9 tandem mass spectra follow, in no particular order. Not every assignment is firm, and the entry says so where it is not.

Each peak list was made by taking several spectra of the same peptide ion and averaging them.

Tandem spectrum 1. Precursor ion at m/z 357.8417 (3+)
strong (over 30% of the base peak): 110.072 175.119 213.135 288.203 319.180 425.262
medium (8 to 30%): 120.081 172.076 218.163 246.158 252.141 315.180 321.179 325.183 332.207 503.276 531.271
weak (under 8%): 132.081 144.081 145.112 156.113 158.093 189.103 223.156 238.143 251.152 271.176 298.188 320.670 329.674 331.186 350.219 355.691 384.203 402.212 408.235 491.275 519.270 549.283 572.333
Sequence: [iTRAQ4plex]-TSS[Phospho]FHIR, fairly confident, 85%; or [iTRAQ4plex]-TS[Phospho]SFHIR, doubtful, 10%
Positional isomers that this scan does not fully resolve.
Modified residues: an iTRAQ 4-plex tag on the N-terminus and phosphorylation on S3 | Chemical formula: C41[13C]3H71N13[15N]O15P | Theoretical neutral mass: 1070.5032 Da | Explained intensity: 70% | Bonds covered: 5 of 6 | Order taken from the database: S2-S3
Peak labels, taking the likeliest candidate: 175.119: y(1)+ +R; 288.203: y(2)+ +I; 425.262: y(3)+ +H; 213.135: y(3)++; 572.333: y(4)+ +F; 246.158: b(1)+ +[iTRAQ4plex]-T; 158.093: y(1)-NH3+; 271.176: y(2)-NH3+; 408.235: y(3)-NH3+; 321.179: y(5)-H3PO4++; 315.180: b(2)-H2O+; 402.212: b(3)-H3PO4+; 549.283: b(4)-H3PO4+; 218.163: a(1)+; 325.183: p-H3PO4+++; 223.156: internal-HI-CO; 251.152: internal-HI; 110.072: imm H; 120.081: imm F; 145.112: whole tag

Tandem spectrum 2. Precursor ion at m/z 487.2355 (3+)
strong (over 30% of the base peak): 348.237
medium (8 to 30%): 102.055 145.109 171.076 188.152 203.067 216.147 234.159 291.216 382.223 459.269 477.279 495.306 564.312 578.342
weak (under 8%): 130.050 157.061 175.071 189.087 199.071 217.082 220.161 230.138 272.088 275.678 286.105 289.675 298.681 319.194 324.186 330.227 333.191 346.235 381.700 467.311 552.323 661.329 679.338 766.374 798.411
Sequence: [iTRAQ4plex]-APS[Phospho]LTSDSEGK[iTRAQ4plex], confident, 98%
Modified residues: an iTRAQ 4-plex tag on the N-terminus, phosphorylation on S3 and an iTRAQ 4-plex tag on K11 | Chemical formula: C52[13C]6H99N14[15N]2O25P | Theoretical neutral mass: 1458.6847 Da | Explained intensity: 73% | Bonds covered: 7 of 10 | Order taken from the database: P2-T5
Peak labels: 291.216: y(1)+ +K[iTRAQ4plex]; 348.237: y(2)+ +G; 477.279: y(3)+ +E; 564.312: y(4)+ +S; 679.338: y(5)+ +D; 766.374: y(6)+ +S; 216.147: b(1)+ +[iTRAQ4plex]-A; 330.227: y(2)-H2O+; 459.269: y(3)-H2O+; 230.138: y(3)-H2O++; 661.329: y(5)-H2O+; 382.223: b(3)-H3PO4+; 495.306: b(4)-H3PO4+; 798.411: b(7)-H3PO4+; 188.152: a(1)+; 171.076: internal-TS-H2O; 175.071: internal-SD-CO; 189.087: internal-TS; 199.071: internal-SE-H2O; 203.067: internal-SD; 217.082: internal-SE; 102.055: imm E; 145.109: whole tag

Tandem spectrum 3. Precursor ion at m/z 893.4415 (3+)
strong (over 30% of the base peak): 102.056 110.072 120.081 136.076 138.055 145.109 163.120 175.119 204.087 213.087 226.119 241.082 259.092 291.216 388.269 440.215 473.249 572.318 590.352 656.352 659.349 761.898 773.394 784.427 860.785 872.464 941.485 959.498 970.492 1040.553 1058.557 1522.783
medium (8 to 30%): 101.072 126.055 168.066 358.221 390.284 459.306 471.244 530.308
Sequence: [iTRAQ4plex]-GGVDVSGGVSVPDINLGEGHMS[Phospho]VK[iTRAQ4plex], confident, 99%
Modified residues: an iTRAQ 4-plex tag on the N-terminus, phosphorylation on S22 and an iTRAQ 4-plex tag on K24 | Chemical formula: C105[13C]6H185N30[15N]2O40PS | Theoretical neutral mass: 2677.3026 Da | Explained intensity: 65% | Bonds covered: 10 of 23 | Order taken from the database: G1-V3, P12-S22
Peak labels: 291.216: y(1)+ +K[iTRAQ4plex]; 390.284: y(2)+ +V; 358.221: b(3)+ +[iTRAQ4plex]-GGV; 473.249: b(4)+ +D; 572.318: b(5)+ +V; 659.349: b(6)+ +S; 773.394: b(8)+ +GG; 872.464: b(9)+ +V; 959.498: b(10)+ +S; 1058.557: b(11)+ +V; 459.306: y(3)-H3PO4+; 590.352: y(4)-H3PO4+; 784.427: y(6)-H3PO4+; 970.492: y(8)-H3PO4+; 1522.783: y(13)-H3PO4+; 761.898: y(13)-H3PO4++; 941.485: b(10)-H2O+; 1040.553: b(11)-H2O+; 860.785: p-H3PO4+++; 213.087: internal-PD; 440.215: internal-PDIN; 102.056: imm E; 110.072: imm H; 145.109: whole tag

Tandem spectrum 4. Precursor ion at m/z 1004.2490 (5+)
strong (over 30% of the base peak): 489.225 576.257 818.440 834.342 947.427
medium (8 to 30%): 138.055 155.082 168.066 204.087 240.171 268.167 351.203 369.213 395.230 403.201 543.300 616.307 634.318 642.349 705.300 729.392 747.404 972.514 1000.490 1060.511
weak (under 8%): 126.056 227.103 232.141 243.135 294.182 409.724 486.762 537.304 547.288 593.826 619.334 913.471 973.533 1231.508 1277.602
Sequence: [iTRAQ4plex]-VESSSLAPGLTSVS[Phospho]PPVTSTTSAASPEEEEESEDESEILEESPC[Carbamidomethyl]GR, doubtful, 25%; or [iTRAQ4plex]-VESSSLAPGLTSVSPPVTSTTSAAS[Phospho]PEEEEESEDESEILEESPC[Carbamidomethyl]GR, doubtful, 20%; or [iTRAQ4plex]-VESSSLAPGLTSVSPPVTSTTSAASPEEEEESEDES[Phospho]EILEESPC[Carbamidomethyl]GR, doubtful, 10%; or [iTRAQ4plex]-VESSSLAPGLTSVSPPVTSTTSAASPEEEEES[Phospho]EDESEILEESPC[Carbamidomethyl]GR, doubtful, 5%
Positional isomers that this scan does not fully resolve.
Peak labels, taking the likeliest candidate: 232.141: y(2)+ +GR; 489.225: y(4)+ +PC[Carbamidomethyl]; 576.257: y(5)+ +S; 705.300: y(6)+ +E; 834.342: y(7)+ +E; 947.427: y(8)+ +L; 1060.511: y(9)+ +I; 547.288: b(4)+; 634.318: b(5)+ +S; 747.404: b(6)+ +L; 818.440: b(7)+ +A; 972.514: b(9)+ +PG; 616.307: b(5)-H2O+; 729.392: b(6)-H2O+; 155.082: internal-PG; 227.103: internal-PE; 243.135: internal-EI; 268.167: internal-PGL; 294.182: internal-PPV; 369.213: internal-SLAP; 395.230: internal-PPVT; 973.533: b(9)+ M+1

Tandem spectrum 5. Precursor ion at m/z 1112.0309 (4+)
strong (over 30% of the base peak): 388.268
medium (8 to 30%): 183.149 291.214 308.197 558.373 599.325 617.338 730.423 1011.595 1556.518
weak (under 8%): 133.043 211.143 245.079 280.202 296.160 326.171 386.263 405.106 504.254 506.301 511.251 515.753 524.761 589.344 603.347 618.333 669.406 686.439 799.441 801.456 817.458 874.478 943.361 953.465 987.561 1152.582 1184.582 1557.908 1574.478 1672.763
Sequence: [iTRAQ4plex]-ASNSLISGLS[Phospho]QDEEDPPLPPTPM[Oxidation]NSLVDEC[Carbamidomethyl]PLDQGLPK[iTRAQ4plex], leaning, 70%; or [iTRAQ4plex]-ASNSLISGLSQDEEDPPLPPT[Phospho]PM[Oxidation]NSLVDEC[Carbamidomethyl]PLDQGLPK[iTRAQ4plex], doubtful, 10%; or [iTRAQ4plex]-ASNSLISGLSQDEEDPPLPPTPM[Oxidation]NS[Phospho]LVDEC[Carbamidomethyl]PLDQGLPK[iTRAQ4plex], doubtful, 5%
Positional isomers that this scan does not fully resolve.
Peak labels, taking the likeliest candidate: 291.214: y(1)+ +K[iTRAQ4plex]; 388.268: y(2)+ +P; 558.373: y(4)+ +GL; 686.439: y(5)+ +Q; 801.456: y(6)+ +D; 1011.595: y(8)+ +PL; 506.301: y(8)++; 1184.582: y(20)++; 504.254: b(4)+; 617.338: b(5)+ +L; 730.423: b(6)+ +I; 817.458: b(7)+ +S; 874.478: b(8)+ +G; 987.561: b(9)+ +L; 669.406: y(5)-NH3+; 1152.582: y(20)-CH4SO++; 599.325: b(5)-H2O+; 799.441: b(7)-H2O+; 589.344: a(5)+; 183.149: internal-PL-CO; 211.143: internal-PL; 245.079: internal-DE; 296.160: internal-PPT; 308.197: internal-PPL; 326.171: internal-PLD; 405.106: internal-DEC[Carbamidomethyl]; 511.251: internal-PLDQG; 603.347: internal-PPLPPT; 133.043: imm C(cam); 618.333: b(5)+ M+1

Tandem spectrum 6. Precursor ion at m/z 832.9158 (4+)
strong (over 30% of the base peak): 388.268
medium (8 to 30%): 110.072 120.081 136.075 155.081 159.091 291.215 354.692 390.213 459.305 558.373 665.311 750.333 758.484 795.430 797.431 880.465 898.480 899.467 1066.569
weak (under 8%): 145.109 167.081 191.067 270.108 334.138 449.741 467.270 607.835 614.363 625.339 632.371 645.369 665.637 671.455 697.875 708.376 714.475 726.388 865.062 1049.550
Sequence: [iTRAQ4plex]-GPPASATATPAPTS[Phospho]PFPSATGSMTYSLVAPK[iTRAQ4plex], tentative, 45%; or [iTRAQ4plex]-GPPASATATPAPTSPFPSATGS[Phospho]MTYSLVAPK[iTRAQ4plex], doubtful, 10%; or [iTRAQ4plex]-GPPASATATPAPTSPFPS[Phospho]ATGSMTYSLVAPK[iTRAQ4plex], doubtful, 10%; or [iTRAQ4plex]-GPPASATATPAPTSPFPSATGSMT[Phospho]YSLVAPK[iTRAQ4plex], doubtful, 5%
Positional isomers that this scan does not fully resolve.
Peak labels, taking the likeliest candidate: 291.215: y(1)+ +K[iTRAQ4plex]; 388.268: y(2)+ +P; 459.305: y(3)+ +A; 558.373: y(4)+ +V; 671.455: y(5)+ +L; 758.484: y(6)+ +S; 467.270: b(4)+; 625.339: b(6)+ +SA; 726.388: b(7)+ +T; 797.431: b(8)+ +A; 898.480: b(9)+ +T; 1066.569: b(11)+ +PA; 708.376: b(7)-H2O+; 880.465: b(9)-H2O+; 120.081: imm F; 136.075: imm Y; 145.109: whole tag

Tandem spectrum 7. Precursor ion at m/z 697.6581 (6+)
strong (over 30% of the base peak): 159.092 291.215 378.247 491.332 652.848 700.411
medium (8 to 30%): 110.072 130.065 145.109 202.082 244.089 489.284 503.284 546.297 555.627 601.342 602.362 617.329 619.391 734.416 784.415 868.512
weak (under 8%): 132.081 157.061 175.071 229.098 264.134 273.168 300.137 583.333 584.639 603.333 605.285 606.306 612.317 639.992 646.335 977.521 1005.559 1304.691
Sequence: [iTRAQ4plex]-QQSLVPAHPMAPPS[Phospho]PSTTSSNNNSSSSSNSGWDQLSK[iTRAQ4plex], tentative, 50%
Peak labels: 291.215: y(1)+ +K[iTRAQ4plex]; 378.247: y(2)+ +S; 491.332: y(3)+ +L; 619.391: y(4)+ +Q; 734.416: y(5)+ +D; 977.521: y(7)+ +GW; 273.168: b(1)+ +[iTRAQ4plex]-Q; 601.342: b(4)+ +QSL; 700.411: b(5)+ +V; 1005.559: b(8)+ +PAH; 503.284: b(8)++; 617.329: b(10)++ +PM; 1304.691: b(11)+ +A; 652.848: b(11)++; 602.362: y(4)-NH3+; 583.333: b(4)-H2O+; 784.415: b(14)-H3PO4++; 157.061: internal-SS-H2O; 175.071: internal-SS; 202.082: internal-SN; 229.098: internal-PM; 244.089: internal-DQ; 300.137: internal-PMA; 605.285: internal-PAHPMA; 110.072: imm H; 159.092: imm W; 145.109: whole tag

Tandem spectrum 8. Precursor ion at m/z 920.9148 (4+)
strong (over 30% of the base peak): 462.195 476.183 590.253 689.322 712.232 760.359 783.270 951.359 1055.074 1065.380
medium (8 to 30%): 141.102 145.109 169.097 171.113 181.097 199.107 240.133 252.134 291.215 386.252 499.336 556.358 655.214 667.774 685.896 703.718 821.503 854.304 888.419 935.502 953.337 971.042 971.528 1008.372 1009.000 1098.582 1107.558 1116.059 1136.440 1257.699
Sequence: [iTRAQ4plex]-LQLGTS[Phospho]QEGQGQTGSHGELLTPTAGGPAAGC[Carbamidomethyl]C[Carbamidomethyl]C[Carbamidomethyl]R, doubtful, 35%; or [iTRAQ4plex]-LQLGT[Phospho]SQEGQGQTGSHGELLTPTAGGPAAGC[Carbamidomethyl]C[Carbamidomethyl]C[Carbamidomethyl]R, doubtful, 25%; or [iTRAQ4plex]-LQLGTSQEGQGQTGSHGELLT[Phospho]PTAGGPAAGC[Carbamidomethyl]C[Carbamidomethyl]C[Carbamidomethyl]R, doubtful, 15%; or [iTRAQ4plex]-LQLGTSQEGQGQTGS[Phospho]HGELLTPTAGGPAAGC[Carbamidomethyl]C[Carbamidomethyl]C[Carbamidomethyl]R, doubtful, 10%
Positional isomers that this scan does not fully resolve.
Peak labels, taking the likeliest candidate: 655.214: y(4)+; 712.232: y(5)+ +G; 783.270: y(6)+ +A; 854.304: y(7)+ +A; 951.359: y(8)+ +P; 476.183: y(8)++; 1008.372: y(9)+ +G; 1136.440: y(11)+ +AG; 667.774: y(13)++ +PT; 386.252: b(2)+ +[iTRAQ4plex]-LQ; 499.336: b(3)+ +L; 556.358: b(4)+ +G; 141.102: internal-PA-CO; 169.097: internal-PA; 171.113: internal-LG; 181.097: internal-TP-H2O; 199.107: internal-TP; 240.133: internal-PAA; 145.109: whole tag

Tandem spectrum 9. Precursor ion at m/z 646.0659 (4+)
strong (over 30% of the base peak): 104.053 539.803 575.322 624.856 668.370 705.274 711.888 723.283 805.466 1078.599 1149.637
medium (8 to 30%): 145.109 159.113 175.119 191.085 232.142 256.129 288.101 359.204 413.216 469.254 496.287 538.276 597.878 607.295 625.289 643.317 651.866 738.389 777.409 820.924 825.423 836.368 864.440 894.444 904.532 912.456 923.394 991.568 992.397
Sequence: [iTRAQ4plex]-SPS[Phospho]ASSLSSMSSVASSVSSK[iTRAQ4plex]PSR, leaning, 70%; or [iTRAQ4plex]-SPSAS[Phospho]SLSSMSSVASSVSSK[iTRAQ4plex]PSR, doubtful, 20%; or [iTRAQ4plex]-S[Phospho]PSASSLSSMSSVASSVSSK[iTRAQ4plex]PSR, doubtful, 10%
Positional isomers that this scan does not fully resolve.
Peak labels, taking the likeliest candidate: 175.119: y(1)+ +R; 359.204: y(3)+ +PS; 805.466: y(6)+ +SSK[iTRAQ4plex]; 904.532: y(7)+ +V; 991.568: y(8)+ +S; 496.287: y(8)++; 1078.599: y(9)+ +S; 539.803: y(9)++; 1149.637: y(10)+ +A; 575.322: y(10)++; 624.856: y(11)++ +V; 668.370: y(12)++ +S; 711.888: y(13)++ +S; 777.409: y(14)++ +M; 820.924: y(15)++ +S; 864.440: y(16)++ +S; 232.142: b(1)+ +[iTRAQ4plex]-S; 469.254: b(4)-H3PO4+; 723.283: b(6)-H2O+; 836.368: b(7)-H2O+; 923.394: b(8)-H2O+; 104.053: imm M; 145.109: whole tag

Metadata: Organism(s): Mus musculus. Tandem mass spectra were obtained by HCD.